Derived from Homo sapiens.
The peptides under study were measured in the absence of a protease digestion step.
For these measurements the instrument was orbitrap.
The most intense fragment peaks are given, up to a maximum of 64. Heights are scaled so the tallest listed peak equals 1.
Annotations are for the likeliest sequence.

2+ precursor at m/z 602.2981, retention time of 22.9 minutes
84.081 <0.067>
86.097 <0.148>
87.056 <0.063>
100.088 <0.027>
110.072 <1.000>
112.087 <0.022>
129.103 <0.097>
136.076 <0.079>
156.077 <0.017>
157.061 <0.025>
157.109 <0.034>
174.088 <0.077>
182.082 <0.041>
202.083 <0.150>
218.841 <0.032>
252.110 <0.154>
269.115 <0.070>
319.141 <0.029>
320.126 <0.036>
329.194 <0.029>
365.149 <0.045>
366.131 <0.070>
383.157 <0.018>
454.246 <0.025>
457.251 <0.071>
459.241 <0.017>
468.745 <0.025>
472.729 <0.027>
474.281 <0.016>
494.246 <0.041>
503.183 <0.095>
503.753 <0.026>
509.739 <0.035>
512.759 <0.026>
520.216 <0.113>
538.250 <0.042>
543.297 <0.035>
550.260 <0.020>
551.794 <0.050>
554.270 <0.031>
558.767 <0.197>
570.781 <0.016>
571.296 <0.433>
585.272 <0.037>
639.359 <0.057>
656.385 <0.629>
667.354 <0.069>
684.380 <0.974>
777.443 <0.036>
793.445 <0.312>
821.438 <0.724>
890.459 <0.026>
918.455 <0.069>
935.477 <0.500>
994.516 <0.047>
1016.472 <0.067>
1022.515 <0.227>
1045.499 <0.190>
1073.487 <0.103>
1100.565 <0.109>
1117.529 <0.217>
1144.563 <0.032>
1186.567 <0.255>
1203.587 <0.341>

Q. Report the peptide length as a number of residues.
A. Length: 10 residues.

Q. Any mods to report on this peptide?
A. None.

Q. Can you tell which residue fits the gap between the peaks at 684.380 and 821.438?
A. The gap comes to 137.058. The residue that fits is histidine (H), residue mass 137.059.

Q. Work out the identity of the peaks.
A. 182.08 y1 +Y | 269.12 y2 +S | 383.16 y3 +N | 520.22 y4 +H | 329.19 b3 +RTA | 457.25 b4 +Q | 571.30 b5 +N | 684.38 b6 +L | 821.44 b7 +H | 935.48 b8 +N | 1022.52 b9 +S | 365.15 y3-H2O | 366.13 y3-NH3 | 554.27 b5-NH3 | 667.35 b6-NH3 | 918.46 b8-NH3 | 459.24 b8-H2O^2 | 543.30 a5 | 656.39 a6 | 793.45 a7 | 994.52 a9 | 1203.59 parent | 174.09 int NS-CO | 202.08 int NS | 252.11 int HN | 86.10 Imm-L/I | 87.06 Imm-N | 110.07 Imm-H | 112.09 Imm-R-NH3 | 136.08 Imm-Y

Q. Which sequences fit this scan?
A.
  RTAQNLHNSY [0.99]